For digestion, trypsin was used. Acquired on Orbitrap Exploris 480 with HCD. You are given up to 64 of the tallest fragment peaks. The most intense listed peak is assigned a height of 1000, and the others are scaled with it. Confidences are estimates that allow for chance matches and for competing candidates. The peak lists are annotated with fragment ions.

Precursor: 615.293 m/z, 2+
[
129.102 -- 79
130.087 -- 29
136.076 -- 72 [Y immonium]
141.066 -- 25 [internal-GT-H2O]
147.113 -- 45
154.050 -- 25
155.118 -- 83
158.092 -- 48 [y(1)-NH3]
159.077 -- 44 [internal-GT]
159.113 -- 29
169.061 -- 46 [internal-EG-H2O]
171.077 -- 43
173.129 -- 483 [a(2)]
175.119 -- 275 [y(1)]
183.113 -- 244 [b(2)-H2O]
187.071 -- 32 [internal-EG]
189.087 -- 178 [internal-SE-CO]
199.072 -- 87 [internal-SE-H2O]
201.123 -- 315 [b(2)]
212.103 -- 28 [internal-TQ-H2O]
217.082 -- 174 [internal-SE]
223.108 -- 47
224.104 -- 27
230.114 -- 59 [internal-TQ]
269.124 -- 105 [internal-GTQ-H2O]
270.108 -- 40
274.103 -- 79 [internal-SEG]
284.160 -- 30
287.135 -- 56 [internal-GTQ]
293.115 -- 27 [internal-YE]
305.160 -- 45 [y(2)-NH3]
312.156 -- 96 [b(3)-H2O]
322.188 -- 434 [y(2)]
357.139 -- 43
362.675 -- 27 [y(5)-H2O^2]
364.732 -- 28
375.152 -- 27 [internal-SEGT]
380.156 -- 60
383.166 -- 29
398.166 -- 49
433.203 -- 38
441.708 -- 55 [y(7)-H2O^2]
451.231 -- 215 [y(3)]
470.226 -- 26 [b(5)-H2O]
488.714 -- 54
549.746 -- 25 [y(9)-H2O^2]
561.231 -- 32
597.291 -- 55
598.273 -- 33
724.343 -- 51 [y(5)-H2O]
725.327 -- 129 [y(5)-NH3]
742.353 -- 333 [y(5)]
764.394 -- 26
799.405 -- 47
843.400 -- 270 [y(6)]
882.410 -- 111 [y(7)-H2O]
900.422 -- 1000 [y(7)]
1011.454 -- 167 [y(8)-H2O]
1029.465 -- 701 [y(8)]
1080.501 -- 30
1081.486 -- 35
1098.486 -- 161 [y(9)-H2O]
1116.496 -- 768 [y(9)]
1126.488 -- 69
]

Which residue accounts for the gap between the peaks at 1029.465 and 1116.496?
Gap: 87.031 | Match: serine (S) | Residue mass: 87.032

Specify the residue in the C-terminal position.
Arginine, symbol R.

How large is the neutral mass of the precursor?
1228.571 Da, found by subtracting 1.00728 from the m/z and multiplying the difference by 2.

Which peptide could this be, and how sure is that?
LSEGTQYEFR [0.99]